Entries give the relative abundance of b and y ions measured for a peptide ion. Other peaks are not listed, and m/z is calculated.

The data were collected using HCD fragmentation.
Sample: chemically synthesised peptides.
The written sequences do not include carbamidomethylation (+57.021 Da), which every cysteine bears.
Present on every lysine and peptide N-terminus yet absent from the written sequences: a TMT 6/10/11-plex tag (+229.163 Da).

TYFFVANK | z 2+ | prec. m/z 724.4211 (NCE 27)
1117.62	549 "y7"
1072.57	200 "b7"
958.52	320 "b6"
954.56	609 "y6"
887.49	659 "b5"
807.49	739 "y5"
788.42	679 "b4"
660.42	689 "y4"
641.35	829 "b3"
561.36	999 "y3"
494.28	649 "b2"
490.32	509 "y2"
376.28	470 "y1"
331.22	729 "b1"

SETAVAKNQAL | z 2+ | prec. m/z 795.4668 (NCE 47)
1043.64	20 "y8"
972.60	20 "y7"
873.54	60 "y6"
802.50	60 "y5"
788.44	230 "b6"
717.40	500 "b5"
694.40	20 "b9++"
630.37	70 "b8++"
618.33	999 "b4"
573.35	90 "b7++"
547.29	679 "b3"
446.24	659 "b2"
445.24	30 "y4"
317.20	490 "b1"
203.14	10 "y2"
132.10	40 "y1"

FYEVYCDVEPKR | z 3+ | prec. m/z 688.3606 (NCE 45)
1531.70	10 "b10"
1523.77	10 "y10"
1394.73	30 "y9"
1295.66	70 "y8"
1206.53	120 "b7"
1132.60	60 "y7"
1091.51	20 "b6"
972.57	40 "y6"
931.48	100 "b5"
857.54	150 "y5"
843.92	10 "y11++"
768.41	390 "b4"
758.47	40 "y4"
697.87	20 "y9++"
669.34	999 "b3"
648.33	20 "y8++"
629.43	280 "y3"
566.80	10 "y7++"
540.30	350 "b2"
532.38	20 "y2"
486.79	10 "y6++"
429.27	210 "y5++"
379.74	20 "y4++"
377.24	490 "b1"
315.22	280 "y3++"
175.12	470 "y1"

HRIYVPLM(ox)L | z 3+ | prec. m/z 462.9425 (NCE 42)
898.55	120 "b5"
799.48	120 "b4"
636.41	20 "b3"
554.85	150 "b7++"
523.33	30 "b2"
498.30	589 "b6++"
449.78	999 "b5++"
400.24	779 "b4++"
367.23	40 "b1"
318.71	130 "b3++"
279.14	60 "y2"
262.17	230 "b2++"
132.10	100 "y1"

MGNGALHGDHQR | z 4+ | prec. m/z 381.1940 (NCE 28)
773.42	10 "b6"
749.34	60 "y6"
660.33	70 "b5"
612.28	390 "y5"
589.30	210 "b4"
581.28	10 "y11++"
555.26	50 "y4"
541.77	10 "b9++"
532.28	100 "b3"
495.75	120 "y9++"
467.24	50 "y8++"
440.24	230 "y3"
431.72	200 "y7++"
418.23	340 "b2"
375.18	999 "y6++"
361.21	150 "b1"
330.83	30 "y9+++"
311.83	30 "y8+++"
306.65	130 "y5++"
303.18	150 "y2"
288.15	70 "y7+++"
278.14	10 "y4++"
250.45	130 "y6+++"
220.62	100 "y3++"
175.12	100 "y1"

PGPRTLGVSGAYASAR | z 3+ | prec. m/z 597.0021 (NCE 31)
1051.55	110 "y11"
1007.62	40 "b8"
938.47	260 "y10"
881.45	100 "y9"
807.94	320 "b15++"
782.38	789 "y8"
772.43	519 "b14++"
731.89	110 "y15++"
728.91	599 "b13++"
703.38	140 "y14++"
695.35	400 "y7"
693.39	709 "b12++"
638.33	140 "y6"
611.86	999 "b11++"
576.34	370 "b10++"
567.29	340 "y5"
547.83	220 "b9++"
504.31	240 "b8++"
454.78	140 "b7++"
426.27	80 "b6++"
404.23	250 "y4"
391.69	60 "y8++"
384.24	130 "b2"
369.73	140 "b5++"
333.19	140 "y3"
319.20	390 "b4++"
284.15	80 "y5++"
246.16	60 "y2"
175.12	739 "y1"

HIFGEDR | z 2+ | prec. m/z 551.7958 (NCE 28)
928.47	519 "b6"
813.45	569 "b5"
736.36	290 "y6"
684.40	60 "b4"
627.38	160 "b3"
623.28	230 "y5"
480.31	320 "b2"
476.21	60 "y4"
464.74	80 "b6++"
407.23	20 "b5++"
367.23	410 "b1"
290.15	999 "y2"
175.12	889 "y1"